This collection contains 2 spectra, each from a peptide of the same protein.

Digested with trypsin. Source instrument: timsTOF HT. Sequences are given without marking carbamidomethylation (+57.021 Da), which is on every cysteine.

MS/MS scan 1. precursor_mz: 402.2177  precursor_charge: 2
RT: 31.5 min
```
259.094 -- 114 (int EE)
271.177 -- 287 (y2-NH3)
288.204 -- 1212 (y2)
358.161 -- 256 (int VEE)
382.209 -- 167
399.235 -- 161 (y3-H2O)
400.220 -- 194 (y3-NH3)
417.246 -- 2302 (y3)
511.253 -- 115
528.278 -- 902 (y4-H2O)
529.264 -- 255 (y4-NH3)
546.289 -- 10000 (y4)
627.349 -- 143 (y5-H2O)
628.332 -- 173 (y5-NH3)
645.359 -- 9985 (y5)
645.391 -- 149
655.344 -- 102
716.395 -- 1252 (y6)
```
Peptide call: SAVEELR
Estimated probability: 99%
Competing matches: none close

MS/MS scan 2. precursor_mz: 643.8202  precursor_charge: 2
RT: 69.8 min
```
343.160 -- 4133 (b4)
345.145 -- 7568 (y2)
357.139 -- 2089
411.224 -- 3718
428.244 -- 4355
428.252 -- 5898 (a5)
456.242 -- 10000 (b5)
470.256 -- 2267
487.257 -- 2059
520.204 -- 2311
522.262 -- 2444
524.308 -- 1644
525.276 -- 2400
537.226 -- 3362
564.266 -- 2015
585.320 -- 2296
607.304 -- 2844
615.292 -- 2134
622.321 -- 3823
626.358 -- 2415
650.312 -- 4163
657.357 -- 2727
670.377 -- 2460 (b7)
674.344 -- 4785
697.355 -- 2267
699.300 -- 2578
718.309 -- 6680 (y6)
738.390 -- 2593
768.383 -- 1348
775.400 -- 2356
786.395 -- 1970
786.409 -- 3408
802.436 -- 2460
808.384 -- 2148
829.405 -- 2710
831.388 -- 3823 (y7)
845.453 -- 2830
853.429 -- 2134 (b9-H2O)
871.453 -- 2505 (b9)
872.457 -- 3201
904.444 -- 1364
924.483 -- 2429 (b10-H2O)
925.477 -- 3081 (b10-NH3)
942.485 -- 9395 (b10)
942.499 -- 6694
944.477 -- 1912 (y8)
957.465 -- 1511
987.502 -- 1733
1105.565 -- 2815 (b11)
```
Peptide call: GVEGIITSNAYY
Estimated probability: 99%
Competing matches: none close

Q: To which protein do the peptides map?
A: Virion protein (A0A6M4B745, Pseudomonas phage).

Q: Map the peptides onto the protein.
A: GVEGIITSNAYY (90-101), SAVEELR (215-221).

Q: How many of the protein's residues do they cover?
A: They account for 19 of the protein's 477 residues (4%).